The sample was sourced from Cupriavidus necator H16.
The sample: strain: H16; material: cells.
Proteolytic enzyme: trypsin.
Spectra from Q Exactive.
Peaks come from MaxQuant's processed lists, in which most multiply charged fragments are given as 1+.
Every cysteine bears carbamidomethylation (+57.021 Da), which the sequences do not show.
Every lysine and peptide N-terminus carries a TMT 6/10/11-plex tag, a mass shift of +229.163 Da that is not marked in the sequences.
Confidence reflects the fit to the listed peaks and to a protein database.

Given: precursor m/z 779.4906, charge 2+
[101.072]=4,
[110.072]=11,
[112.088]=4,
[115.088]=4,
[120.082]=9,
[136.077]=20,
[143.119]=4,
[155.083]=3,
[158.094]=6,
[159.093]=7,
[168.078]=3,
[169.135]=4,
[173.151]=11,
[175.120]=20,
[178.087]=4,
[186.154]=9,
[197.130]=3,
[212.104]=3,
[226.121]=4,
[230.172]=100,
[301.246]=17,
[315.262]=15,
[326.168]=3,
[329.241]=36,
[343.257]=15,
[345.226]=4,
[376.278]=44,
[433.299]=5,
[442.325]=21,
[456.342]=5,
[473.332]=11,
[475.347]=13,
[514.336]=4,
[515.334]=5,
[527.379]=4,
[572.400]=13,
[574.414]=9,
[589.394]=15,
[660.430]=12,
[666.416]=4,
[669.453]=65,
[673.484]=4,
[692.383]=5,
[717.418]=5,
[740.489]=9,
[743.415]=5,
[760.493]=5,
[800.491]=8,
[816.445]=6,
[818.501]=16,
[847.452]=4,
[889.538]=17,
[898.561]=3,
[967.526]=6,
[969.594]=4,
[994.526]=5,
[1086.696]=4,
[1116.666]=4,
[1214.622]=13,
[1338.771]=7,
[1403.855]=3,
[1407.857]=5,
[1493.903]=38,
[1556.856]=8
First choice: VIFASAAPPVK
How sure: high, 99%
Chemical formula: C69[13C]8H126N14[15N]2O17
Theoretical neutral mass: 1556.9696 Da
Intensity explained: 56%
Protein: Amidophosphoribosyltransferase (purF, Q0K8I2)
Location: 391-401
Stretches of unproven order: S5-A6
Peak labels: 376.278 y(1), 475.347 y(2), 572.400 y(3), 669.453 y(4), 740.489 y(5), 898.561 y(7), 969.594 y(8), 1116.666 y(9), 329.241 b(1), 442.325 b(2), 589.394 b(3), 660.430 b(4), 818.501 b(6), 889.538 b(7), 800.491 b(6)-H2O, 301.246 a(1), 169.135 int. PV-CO, 197.130 int. PV, 120.082 F immonium, 230.172 cleaved tag